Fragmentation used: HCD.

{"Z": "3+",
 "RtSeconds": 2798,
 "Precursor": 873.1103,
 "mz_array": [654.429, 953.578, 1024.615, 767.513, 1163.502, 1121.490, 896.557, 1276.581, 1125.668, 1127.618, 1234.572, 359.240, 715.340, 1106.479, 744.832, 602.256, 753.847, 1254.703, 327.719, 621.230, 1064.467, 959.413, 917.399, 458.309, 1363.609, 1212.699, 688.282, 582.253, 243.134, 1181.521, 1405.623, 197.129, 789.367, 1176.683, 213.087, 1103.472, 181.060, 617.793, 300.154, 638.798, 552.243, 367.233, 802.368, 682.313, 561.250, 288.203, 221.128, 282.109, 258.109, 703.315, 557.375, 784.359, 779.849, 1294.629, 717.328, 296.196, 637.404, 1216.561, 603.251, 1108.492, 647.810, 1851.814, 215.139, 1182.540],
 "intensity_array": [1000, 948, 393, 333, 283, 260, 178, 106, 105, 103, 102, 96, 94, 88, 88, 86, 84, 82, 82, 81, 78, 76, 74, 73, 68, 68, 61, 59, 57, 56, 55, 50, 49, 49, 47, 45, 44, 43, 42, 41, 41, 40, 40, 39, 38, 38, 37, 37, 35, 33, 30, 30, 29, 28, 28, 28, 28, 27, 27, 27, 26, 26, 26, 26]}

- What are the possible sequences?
  [Acetyl]-TFSHELSDFGLESTAGEIPVVAIR (99%)

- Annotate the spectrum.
  197.129  int(PV)
215.139  int(EL-CO)
243.134  int(EL)
258.109  int(AGE)
288.203  y2
296.196  int(PVV)
300.154  int(GLE)
327.719  y6^2
359.240  y3
367.233  int(PVVA)
458.309  y4
557.375  y5
582.253  b10^2
637.404  y6-NH3
638.798  b11^2
654.429  y6
703.315  b12^2
767.513  y7
896.557  y8
953.578  y9
959.413  b8
1024.615  y10
1106.479  b9
1125.668  y11
1163.502  b10
1212.699  y12
1276.581  b11
1405.623  b12

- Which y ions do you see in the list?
  y2, y3, y4, y5, y6, y7, y8, y9, y10, y11 and y12.

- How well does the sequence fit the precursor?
  The calculated m/z comes out at 873.1097, for an error of +0.7 ppm.

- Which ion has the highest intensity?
  The ion observed at m/z 654.429 is y6. It represents the last 6 residues (PVVAIR), charge 1+.

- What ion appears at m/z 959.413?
  You are looking at b8 at m/z 959.413, which corresponds to the first 8 residues (TFSHELSD), charge 1+.